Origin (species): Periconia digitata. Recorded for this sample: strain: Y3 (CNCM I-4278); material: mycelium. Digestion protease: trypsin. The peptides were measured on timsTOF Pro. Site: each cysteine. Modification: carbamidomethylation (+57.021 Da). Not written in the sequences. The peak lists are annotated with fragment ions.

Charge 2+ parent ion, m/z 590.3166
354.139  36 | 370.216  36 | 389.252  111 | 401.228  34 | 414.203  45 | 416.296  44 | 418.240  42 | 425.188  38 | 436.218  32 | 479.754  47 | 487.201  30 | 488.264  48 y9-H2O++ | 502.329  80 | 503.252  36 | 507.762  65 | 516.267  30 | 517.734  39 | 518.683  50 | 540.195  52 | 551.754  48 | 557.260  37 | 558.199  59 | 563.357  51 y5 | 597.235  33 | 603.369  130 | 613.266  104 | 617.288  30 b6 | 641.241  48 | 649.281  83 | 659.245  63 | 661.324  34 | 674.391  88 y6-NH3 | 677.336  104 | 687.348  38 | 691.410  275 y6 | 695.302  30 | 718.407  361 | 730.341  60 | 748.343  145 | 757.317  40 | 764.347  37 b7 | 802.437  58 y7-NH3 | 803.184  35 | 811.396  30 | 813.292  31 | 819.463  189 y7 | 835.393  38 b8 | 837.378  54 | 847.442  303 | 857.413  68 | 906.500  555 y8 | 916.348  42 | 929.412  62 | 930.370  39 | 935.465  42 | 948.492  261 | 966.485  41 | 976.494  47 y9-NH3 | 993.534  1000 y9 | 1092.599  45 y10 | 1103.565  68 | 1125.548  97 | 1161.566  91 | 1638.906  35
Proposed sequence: SVSSQQFAVVK (high, 99%)
Formula: C52H86N14O17
Calculated monoisotopic mass: 1178.6295 Da
Explained intensity: 41%
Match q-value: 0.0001
From protein: acetylglutamate kinase (PDIGIT_LOCUS1406, A0A9W4U2T4)
Protein positions: 79-89
Species: Periconia digitata
Neutral mass: 1178.619 Da
Order not fixed by the main ion series: V9-K11
Another precursor seems to contribute: ETTEDTITIR/2 at m/z 589.79, with 389.252 = y3, 502.329 = y4, 718.407 = y6, 847.442 = y7, 948.492 = y8